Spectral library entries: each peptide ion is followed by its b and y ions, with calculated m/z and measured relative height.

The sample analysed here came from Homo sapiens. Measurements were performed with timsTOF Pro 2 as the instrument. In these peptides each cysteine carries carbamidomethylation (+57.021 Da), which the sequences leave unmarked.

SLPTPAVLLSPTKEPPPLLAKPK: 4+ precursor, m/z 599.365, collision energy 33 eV
#1 480.816 ... 100 = y9²⁺
#2 960.624 ... 87 = y9
#3 998.614 ... 84 = y19²⁺
#4 914.569 ... 80 = y17²⁺
#5 779.466 ... 60 = b8
#6 863.571 ... 49 = y8
#7 669.466 ... 47 = y6
#8 766.519 ... 31 = y7

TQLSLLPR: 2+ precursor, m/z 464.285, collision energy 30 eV
#1 585.372 ... 100 = y5
#2 698.456 ... 88 = y6
#3 230.114 ... 25 = b2
#4 385.256 ... 17 = y3
#5 272.172 ... 15 = y2
#6 826.515 ... 15 = y7
#7 498.340 ... 9 = y4
#8 343.198 ... 9 = b3

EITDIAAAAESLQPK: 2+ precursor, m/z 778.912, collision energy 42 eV
#1 985.531 ... 100 = y10
#2 701.383 ... 80 = y6
#3 772.420 ... 75 = y7
#4 843.457 ... 68 = y8
#5 643.330 ... 57 = b6
#6 1213.642 ... 57 = y12
#7 459.209 ... 47 = b4
#8 914.494 ... 39 = y9

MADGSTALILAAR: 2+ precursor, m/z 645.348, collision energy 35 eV
#1 543.361 ... 100 = y5
#2 727.482 ... 92 = y7
#3 915.562 ... 81 = y9
#4 1087.611 ... 76 = y11
#5 563.213 ... 73 = b6
#6 972.584 ... 70 = y10
#7 747.334 ... 67 = b8
#8 656.445 ... 60 = y6
#9 634.250 ... 59 = b7
#10 860.418 ... 50 = b9
#11 462.165 ... 48 = b5
#12 430.277 ... 47 = y4
#13 828.530 ... 45 = y8
#14 1158.648 ... 33 = y12
#15 1115.577 ... 32 = b12
#16 317.193 ... 18 = y3

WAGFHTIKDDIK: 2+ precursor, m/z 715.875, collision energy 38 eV
#1 375.224 ... 100 = y3
#2 599.273 ... 92 = b5
#3 260.197 ... 90 = y2
#4 315.145 ... 88 = b3
#5 969.536 ... 68 = y8
#6 731.430 ... 62 = y6
#7 832.477 ... 51 = y7
#8 490.251 ... 44 = y4
#9 1171.553 ... 40 = b10
#10 813.404 ... 34 = b7
#11 1173.626 ... 26 = y10